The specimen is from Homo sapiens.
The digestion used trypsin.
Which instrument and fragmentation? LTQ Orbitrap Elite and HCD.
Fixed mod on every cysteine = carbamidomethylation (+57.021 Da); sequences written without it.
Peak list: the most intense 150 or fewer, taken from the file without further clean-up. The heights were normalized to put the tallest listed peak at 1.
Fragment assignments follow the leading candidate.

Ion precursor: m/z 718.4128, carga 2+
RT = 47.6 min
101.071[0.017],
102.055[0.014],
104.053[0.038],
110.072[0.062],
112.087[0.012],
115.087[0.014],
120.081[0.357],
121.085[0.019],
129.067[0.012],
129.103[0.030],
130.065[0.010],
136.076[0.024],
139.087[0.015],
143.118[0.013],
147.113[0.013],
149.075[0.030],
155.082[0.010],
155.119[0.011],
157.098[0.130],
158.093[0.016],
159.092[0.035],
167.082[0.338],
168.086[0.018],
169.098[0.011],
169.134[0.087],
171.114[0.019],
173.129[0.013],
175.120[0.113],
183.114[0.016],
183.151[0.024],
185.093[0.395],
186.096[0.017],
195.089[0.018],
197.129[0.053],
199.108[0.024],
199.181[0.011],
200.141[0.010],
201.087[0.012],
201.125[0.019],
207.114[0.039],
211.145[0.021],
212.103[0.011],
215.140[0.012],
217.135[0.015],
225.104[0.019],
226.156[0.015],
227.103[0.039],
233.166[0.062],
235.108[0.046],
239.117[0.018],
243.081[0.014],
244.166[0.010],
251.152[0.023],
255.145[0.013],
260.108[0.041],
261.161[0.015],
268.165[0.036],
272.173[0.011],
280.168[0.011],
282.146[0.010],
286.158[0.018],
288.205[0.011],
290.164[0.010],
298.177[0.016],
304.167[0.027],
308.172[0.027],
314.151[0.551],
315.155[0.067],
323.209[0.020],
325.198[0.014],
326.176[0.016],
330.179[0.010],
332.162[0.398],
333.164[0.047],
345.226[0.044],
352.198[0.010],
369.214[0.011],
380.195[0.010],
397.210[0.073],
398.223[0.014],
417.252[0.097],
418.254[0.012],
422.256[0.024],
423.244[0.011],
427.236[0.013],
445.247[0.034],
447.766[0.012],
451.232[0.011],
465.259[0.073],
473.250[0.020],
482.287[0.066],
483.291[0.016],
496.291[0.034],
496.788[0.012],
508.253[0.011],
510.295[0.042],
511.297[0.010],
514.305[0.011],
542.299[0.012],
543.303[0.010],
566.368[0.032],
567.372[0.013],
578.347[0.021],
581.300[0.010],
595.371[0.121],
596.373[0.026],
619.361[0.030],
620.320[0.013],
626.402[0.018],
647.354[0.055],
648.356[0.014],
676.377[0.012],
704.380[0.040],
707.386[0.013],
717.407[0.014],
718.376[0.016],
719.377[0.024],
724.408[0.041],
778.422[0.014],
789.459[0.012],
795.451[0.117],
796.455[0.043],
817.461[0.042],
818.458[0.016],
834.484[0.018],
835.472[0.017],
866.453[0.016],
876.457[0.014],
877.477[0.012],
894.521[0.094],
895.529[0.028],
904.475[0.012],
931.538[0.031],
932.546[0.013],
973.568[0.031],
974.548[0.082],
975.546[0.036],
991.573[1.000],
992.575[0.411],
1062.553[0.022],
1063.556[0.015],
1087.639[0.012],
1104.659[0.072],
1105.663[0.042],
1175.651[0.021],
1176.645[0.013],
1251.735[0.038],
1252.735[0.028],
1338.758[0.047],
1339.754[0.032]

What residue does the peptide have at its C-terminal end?
R (arginine).

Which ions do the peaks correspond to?
175.120	y1+ +R
288.205	y2+ +L
345.226	y3+ +G
482.287	y4+ +H
595.371	y5+ +L
724.408	y6+ +E
795.451	y7+ +A
894.521	y8+ +V
447.766	y8++
991.573	y9+ +P
496.291	y9++
1104.659	y10+ +L
1251.735	y11+ +F
1338.758	y12+ +S
185.093	b2+ +PS
332.162	b3+ +F
445.247	b4+ +L
542.299	b5+ +P
158.093	y1-NH3+
465.259	y4-NH3+
578.347	y5-NH3+
707.386	y6-NH3+
778.422	y7-NH3+
973.568	y9-H2O+
974.548	y9-NH3+
1087.639	y10-NH3+
167.082	b2-H2O+
314.151	b3-H2O+
427.236	b4-H2O+
157.098	a2+
304.167	a3+
417.252	a4+
514.305	a5+
143.118	internal VA-CO
169.134	internal PV-CO
171.114	internal VA
183.151	internal LP-CO
195.089	internal HG
197.129	internal PV
201.087	internal AE
207.114	internal SF-CO
211.145	internal LP
233.166	internal FL-CO
235.108	internal SF
251.152	internal LH
261.161	internal FL
268.165	internal PVA
308.172	internal LHG
380.195	internal ELH
397.210	internal PVAE
451.232	internal AELH
510.295	internal PVAEL
647.354	internal PVAELH
102.055	E immonium
110.072	H immonium
112.087	R-NH3 immonium
120.081	F immonium
121.085	F immonium 13C
168.086	b2-H2O+ 13C
186.096	b2+ 13C
315.155	b3-H2O+ 13C
333.164	b3+ 13C
418.254	a4+ 13C
483.291	y4+ 13C
496.788	y9++ 13C
511.297	internal PVAEL 13C
596.373	y5+ 13C
648.356	internal PVAELH 13C
796.455	y7+ 13C
895.529	y8+ 13C
975.546	y9-NH3+ 13C
992.575	y9+ 13C
1105.663	y10+ 13C
1252.735	y11+ 13C
1339.754	y12+ 13C

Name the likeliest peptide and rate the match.
PSFLPVAELHGLR - very high

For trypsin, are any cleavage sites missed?
It has none.